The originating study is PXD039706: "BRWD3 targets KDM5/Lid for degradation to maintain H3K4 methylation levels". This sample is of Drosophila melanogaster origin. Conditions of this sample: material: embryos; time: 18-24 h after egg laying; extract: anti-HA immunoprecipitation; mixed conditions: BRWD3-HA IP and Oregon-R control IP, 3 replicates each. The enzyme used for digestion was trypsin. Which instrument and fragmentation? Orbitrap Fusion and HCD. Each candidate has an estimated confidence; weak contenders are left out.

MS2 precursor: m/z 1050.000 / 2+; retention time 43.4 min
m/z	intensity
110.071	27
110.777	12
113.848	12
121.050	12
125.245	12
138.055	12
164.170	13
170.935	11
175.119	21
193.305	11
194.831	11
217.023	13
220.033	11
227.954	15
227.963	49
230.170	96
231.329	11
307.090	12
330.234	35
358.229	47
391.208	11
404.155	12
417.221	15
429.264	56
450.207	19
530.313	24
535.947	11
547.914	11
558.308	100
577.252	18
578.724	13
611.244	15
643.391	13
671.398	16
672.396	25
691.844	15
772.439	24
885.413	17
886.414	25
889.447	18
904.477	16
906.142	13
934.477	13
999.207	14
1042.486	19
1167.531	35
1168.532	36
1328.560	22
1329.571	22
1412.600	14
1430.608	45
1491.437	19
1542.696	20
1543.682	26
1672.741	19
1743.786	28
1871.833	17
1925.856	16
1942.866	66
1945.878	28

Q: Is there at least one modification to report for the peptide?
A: The answer is yes: a TMT 6/10/11-plex tag on the N-terminus, carbamidomethylation on C6 and carbamidomethylation on C13.

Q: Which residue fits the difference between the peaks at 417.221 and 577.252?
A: The separation is 160.031, consistent with cysteine (C) with carbamidomethylation at residue mass 160.031.

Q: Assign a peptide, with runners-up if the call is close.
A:
#1 [TMT6plex]-QAEITC[Carbamidomethyl]PGEGHLC[Carbamidomethyl]ANGR: almost certain, 99%

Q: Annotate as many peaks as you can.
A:
110.071  imm(H)
175.119  y1
230.170  cleaved tag
330.234  a1
358.229  b1
417.221  y4
429.264  b2
530.313  a3
558.308  b3
577.252  y5
671.398  b4
772.439  b5
1167.531  y11
1168.532  y11 isotope

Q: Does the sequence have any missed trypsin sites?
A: None present.

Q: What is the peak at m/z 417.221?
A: The signal at m/z 417.221 is annotated y4: the last 4 residues (ANGR), charge 1+.

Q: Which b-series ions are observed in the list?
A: b1, b2, b3, b4 and b5.